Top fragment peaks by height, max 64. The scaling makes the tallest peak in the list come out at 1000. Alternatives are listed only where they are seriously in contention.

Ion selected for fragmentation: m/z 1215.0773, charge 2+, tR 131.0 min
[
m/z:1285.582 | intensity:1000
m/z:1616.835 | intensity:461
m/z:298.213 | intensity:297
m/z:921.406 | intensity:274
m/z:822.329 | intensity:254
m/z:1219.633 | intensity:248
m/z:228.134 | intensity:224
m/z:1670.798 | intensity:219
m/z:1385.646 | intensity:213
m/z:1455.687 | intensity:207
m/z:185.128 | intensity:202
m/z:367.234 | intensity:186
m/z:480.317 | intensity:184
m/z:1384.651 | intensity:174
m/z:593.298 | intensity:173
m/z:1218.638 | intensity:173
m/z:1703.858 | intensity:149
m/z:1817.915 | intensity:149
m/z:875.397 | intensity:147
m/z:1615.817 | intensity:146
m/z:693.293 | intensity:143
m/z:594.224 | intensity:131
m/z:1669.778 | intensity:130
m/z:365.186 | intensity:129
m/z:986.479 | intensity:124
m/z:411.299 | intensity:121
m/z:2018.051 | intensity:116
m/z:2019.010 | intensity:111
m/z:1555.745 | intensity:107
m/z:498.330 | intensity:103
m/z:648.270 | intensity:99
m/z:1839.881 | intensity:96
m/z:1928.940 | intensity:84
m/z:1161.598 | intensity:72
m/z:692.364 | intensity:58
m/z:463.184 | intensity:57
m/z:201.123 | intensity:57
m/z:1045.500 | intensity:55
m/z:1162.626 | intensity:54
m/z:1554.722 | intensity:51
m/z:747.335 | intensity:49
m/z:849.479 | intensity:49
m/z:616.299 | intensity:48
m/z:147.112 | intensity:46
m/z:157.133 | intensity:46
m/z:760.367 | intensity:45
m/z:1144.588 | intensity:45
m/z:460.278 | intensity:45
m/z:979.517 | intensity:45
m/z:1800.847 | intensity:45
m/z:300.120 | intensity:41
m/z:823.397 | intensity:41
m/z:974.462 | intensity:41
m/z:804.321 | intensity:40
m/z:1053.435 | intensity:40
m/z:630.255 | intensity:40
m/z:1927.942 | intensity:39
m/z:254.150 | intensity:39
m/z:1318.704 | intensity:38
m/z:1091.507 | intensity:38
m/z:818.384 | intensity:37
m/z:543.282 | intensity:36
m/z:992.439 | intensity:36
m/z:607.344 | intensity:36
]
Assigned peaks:
147.112 → y1 +K
365.186 → y3 +MS
593.298 → y5 +EV
692.364 → y6 +V
823.397 → y7 +M
986.479 → y8 +Y
1285.582 → y11 +PSD
1384.651 → y12 +V
1455.687 → y13 +A
1669.778 → y15 +DV
1839.881 → y17 +GI
228.134 → b2 +VQ
760.367 → b8
875.397 → b9 +D
974.462 → b10 +V
1045.500 → b11 +A
630.255 → b7-NH3
300.120 → int. PSD
367.234 → int. VAVP
463.184 → int. PSDY
594.224 → int. PSDYM
693.293 → int. PSDYMV
1385.646 → y12+i
Peptide call: VQMGSSGIDVAVPSDYMVEVMSK, 0.99
PTMs: none; Elemental formula: C103H169N25O36S3; Precursor error: +3.1 ppm; Intensity explained: 44%; Cleavages seen: 13 of 22; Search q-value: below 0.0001; Protein match: Uncharacterized protein (B9G79_11670, A0A1Z3N9Q2); Position in protein: 66-88; Measured neutral mass: 2428.140 Da
Likely interfering peptide: AILISINSPGGSVGPSQEIFAEIK [z=2] - b2 185.128, b3 298.213, b4 411.299, y4 460.278, b5 498.330, y5 607.344, y11 1218.638

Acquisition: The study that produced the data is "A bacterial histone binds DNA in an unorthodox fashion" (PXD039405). Sample conditions: organism: Bdellovibrio bacteriovorus; material: cells; extract: whole cell extract; method: Q Exactive, HCD, 120 min gradient. Digestion of the proteins employed trypsin. Fragmentation | HCD.